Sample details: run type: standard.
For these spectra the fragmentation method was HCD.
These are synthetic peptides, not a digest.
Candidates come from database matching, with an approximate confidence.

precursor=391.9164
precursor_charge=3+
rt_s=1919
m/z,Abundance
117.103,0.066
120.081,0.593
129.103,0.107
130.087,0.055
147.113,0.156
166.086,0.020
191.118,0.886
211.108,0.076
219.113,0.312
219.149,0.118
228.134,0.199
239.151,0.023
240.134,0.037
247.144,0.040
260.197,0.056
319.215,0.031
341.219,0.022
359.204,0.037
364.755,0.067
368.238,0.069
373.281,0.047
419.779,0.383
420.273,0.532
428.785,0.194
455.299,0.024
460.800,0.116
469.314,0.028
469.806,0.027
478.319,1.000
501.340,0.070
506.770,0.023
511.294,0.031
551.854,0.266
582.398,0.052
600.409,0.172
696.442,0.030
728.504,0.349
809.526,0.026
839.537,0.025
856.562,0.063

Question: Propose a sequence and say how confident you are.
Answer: AFVQKVQLIK, probability 99%

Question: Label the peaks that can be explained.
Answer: imm. F at 120.081; y(1)-H2O at 129.103; y(1)-NH3 at 130.087; y(1) at 147.113; a(2) at 191.118; b(2) at 219.113; int. FV-CO at 219.149; int. VQ at 228.134; int. FV at 247.144; y(2) at 260.197; y(8)+++ at 319.215; int. VQL at 341.219; y(6)++ at 364.755; y(9)+++ at 368.238; y(3) at 373.281; y(7)-NH3++ at 420.273; y(7)++ at 428.785; int. VQKV at 455.299; int. KVQL at 469.314; y(8)-NH3++ at 469.806; y(8)++ at 478.319; y(4) at 501.340; y(9)++ at 551.854; y(5) at 600.409; y(6) at 728.504; y(7)-NH3 at 839.537; y(7) at 856.562